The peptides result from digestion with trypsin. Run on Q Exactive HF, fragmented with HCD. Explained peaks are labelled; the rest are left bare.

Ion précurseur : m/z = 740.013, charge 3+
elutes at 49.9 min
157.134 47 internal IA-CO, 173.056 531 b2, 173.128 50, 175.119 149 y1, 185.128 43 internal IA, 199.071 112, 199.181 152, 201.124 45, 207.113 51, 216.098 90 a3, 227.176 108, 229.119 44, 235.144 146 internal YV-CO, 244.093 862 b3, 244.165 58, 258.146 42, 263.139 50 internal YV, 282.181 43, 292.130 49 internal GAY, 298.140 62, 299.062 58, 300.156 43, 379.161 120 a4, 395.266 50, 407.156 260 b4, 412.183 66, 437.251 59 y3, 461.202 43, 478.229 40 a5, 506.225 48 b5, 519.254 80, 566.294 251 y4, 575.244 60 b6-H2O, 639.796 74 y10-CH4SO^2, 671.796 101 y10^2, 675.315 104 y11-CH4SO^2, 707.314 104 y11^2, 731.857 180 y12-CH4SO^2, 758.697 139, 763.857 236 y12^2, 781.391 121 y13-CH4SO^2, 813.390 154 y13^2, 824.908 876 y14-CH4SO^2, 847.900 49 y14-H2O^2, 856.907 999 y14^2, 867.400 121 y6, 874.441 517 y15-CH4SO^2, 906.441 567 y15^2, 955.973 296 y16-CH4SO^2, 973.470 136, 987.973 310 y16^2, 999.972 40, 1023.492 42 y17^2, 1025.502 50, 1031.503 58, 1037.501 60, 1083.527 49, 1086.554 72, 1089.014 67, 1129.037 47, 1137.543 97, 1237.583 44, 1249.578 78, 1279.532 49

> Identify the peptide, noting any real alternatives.
DGAYVSVIAGM(ox)RDWDEYVR
Confidence: very strong

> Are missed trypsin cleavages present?
Yes, 1: after R12.